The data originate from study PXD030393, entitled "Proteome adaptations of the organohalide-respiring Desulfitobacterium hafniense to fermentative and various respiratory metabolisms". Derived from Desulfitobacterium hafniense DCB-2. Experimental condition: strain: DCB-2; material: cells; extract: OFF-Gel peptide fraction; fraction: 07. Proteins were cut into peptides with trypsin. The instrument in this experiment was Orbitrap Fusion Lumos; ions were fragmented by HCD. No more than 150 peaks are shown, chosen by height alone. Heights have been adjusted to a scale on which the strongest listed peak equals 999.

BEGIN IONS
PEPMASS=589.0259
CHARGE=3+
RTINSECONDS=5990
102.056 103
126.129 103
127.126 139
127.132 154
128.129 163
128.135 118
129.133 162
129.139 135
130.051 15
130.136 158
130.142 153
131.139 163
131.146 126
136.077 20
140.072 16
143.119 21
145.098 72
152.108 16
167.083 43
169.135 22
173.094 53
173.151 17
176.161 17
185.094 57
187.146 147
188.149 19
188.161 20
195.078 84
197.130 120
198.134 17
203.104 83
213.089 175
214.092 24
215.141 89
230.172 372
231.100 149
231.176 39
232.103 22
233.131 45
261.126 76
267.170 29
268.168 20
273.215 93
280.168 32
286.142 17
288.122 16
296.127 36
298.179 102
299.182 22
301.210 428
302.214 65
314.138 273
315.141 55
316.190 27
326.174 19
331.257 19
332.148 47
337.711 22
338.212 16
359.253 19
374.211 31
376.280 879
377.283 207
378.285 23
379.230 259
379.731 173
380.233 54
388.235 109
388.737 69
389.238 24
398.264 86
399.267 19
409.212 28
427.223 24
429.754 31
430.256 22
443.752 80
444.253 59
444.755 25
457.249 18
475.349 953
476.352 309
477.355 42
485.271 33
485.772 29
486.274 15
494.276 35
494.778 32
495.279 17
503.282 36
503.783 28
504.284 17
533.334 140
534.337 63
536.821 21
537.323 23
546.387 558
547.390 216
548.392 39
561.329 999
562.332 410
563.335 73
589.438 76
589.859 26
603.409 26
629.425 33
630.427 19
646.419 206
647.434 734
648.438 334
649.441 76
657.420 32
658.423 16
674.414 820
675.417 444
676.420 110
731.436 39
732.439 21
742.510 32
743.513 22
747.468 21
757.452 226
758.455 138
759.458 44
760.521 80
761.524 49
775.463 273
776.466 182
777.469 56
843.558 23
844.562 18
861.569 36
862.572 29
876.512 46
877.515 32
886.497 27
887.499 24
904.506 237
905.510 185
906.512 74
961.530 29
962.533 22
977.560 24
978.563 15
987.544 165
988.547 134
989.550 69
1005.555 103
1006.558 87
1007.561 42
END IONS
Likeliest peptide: [TMT6plex]-APYITETLTAVK[TMT6plex], probability 0.99
Modified residues: a TMT 6/10/11-plex tag on the N-terminus and a TMT 6/10/11-plex tag on K12
Chemical formula: C76[13C]8H139N15[15N]2O23
Share of listed intensity explained: 87%
Protein's organism: Desulfitobacterium hafniense
Observed mass: 1764.056 Da
Ions assigned: 376.280 -> y1, 475.349 -> y2, 546.387 -> y3, 647.434 -> y4, 760.521 -> y5, 861.569 -> y6, 301.210 -> b1, 398.264 -> b2, 561.329 -> b3, 674.414 -> b4, 775.463 -> b5, 904.506 -> b6, 1005.555 -> b7, 359.253 -> y1-NH3, 629.425 -> y4-H2O, 742.510 -> y5-H2O, 843.558 -> y6-H2O, 757.452 -> b5-H2O, 886.497 -> b6-H2O, 987.544 -> b7-H2O, 273.215 -> a1, 533.334 -> a3, 646.419 -> a4, 747.468 -> a5, 876.512 -> a6, 977.560 -> a7, 145.098 -> int TA-CO, 173.094 -> int TA, 187.146 -> int IT-CO, 197.130 -> int IT-H2O, 203.104 -> int TE-CO, 213.089 -> int TE-H2O, 215.141 -> int IT, 231.100 -> int TE, 233.131 -> int PY-CO, 261.126 -> int PY, 298.179 -> int TLT-H2O, 314.138 -> int TET-H2O, 316.190 -> int TLT, 332.148 -> int TET, 374.211 -> int PYI, 102.056 -> imm(E), 136.077 -> imm(Y), 230.172 -> cleaved tag, 126.129 -> reporter ion, 127.126 -> reporter ion, 127.132 -> reporter ion, 128.129 -> reporter ion, 128.135 -> reporter ion, 129.133 -> reporter ion, 129.139 -> reporter ion, 130.136 -> reporter ion, 130.142 -> reporter ion, 131.139 -> reporter ion, 131.146 -> reporter ion, 188.149 -> int IT-CO M+1, 198.134 -> int IT-H2O M+1, 214.092 -> int TE-H2O M+1, 231.176 -> cleaved tag M+1, 232.103 -> int TE M+1, 299.182 -> int TLT-H2O M+1, 302.214 -> b1 M+1, 315.141 -> int TET-H2O M+1, 377.283 -> y1 M+1, 378.285 -> y1 M+2, 399.267 -> b2 M+1, 476.352 -> y2 M+1, 477.355 -> y2 M+2, 534.337 -> a3 M+1, 547.390 -> y3 M+1, 548.392 -> y3 M+2, 562.332 -> b3 M+1, 563.335 -> b3 M+2, 630.427 -> y4-H2O M+1, 648.438 -> y4 M+1, 649.441 -> y4 M+2, 675.417 -> b4 M+1, 676.420 -> b4 M+2, 743.513 -> y5-H2O M+1, 758.455 -> b5-H2O M+1, 759.458 -> b5-H2O M+2, 761.524 -> y5 M+1, 776.466 -> b5 M+1, 777.469 -> b5 M+2, 844.562 -> y6-H2O M+1, 862.572 -> y6 M+1, 877.515 -> a6 M+1, 887.499 -> b6-H2O M+1, 905.510 -> b6 M+1, 906.512 -> b6 M+2, 978.563 -> a7 M+1, 988.547 -> b7-H2O M+1, 989.550 -> b7-H2O M+2, 1006.558 -> b7 M+1, 1007.561 -> b7 M+2